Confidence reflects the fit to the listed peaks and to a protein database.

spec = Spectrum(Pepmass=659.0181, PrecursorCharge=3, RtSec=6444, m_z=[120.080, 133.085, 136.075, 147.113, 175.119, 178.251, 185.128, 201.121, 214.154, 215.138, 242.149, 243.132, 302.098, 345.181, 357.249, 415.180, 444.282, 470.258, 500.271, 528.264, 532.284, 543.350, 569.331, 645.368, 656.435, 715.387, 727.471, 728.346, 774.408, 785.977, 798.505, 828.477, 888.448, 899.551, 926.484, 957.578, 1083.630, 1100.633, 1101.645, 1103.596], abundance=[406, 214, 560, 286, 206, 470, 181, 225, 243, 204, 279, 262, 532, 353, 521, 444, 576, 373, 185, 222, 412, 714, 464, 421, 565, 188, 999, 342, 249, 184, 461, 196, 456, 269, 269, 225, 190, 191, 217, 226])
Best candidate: N(deam)GELLEAFGSGTAAIVSPIK [95%]
Modifications: deamidation on N1 | Monoisotopic mass: 1974.0310 Da | Mass error: +0.8 ppm | Cleavages seen: 13 of 19 | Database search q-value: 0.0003 | Neutral mass: 1974.032 Da
Annotated peaks: 727.471 = y7; 543.350 = y5; 444.282 = y4; 656.435 = y6; 302.098 = b3; 357.249 = y3; 798.505 = y8; 415.180 = b4; 120.080 = Imm-F; 728.346 = b7; 147.113 = y1; 899.551 = y9; 243.132 = int(EL); 528.264 = b5; 1101.645 = y12 M+1; 215.138 = int(EL-CO); 828.477 = y17-H2O++; 1100.633 = y12; 715.387 = y15-H2O++; 500.271 = a5; 185.128 = int(AI)

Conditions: Digestion protease: trypsin. MS/MS fragmentation: HCD.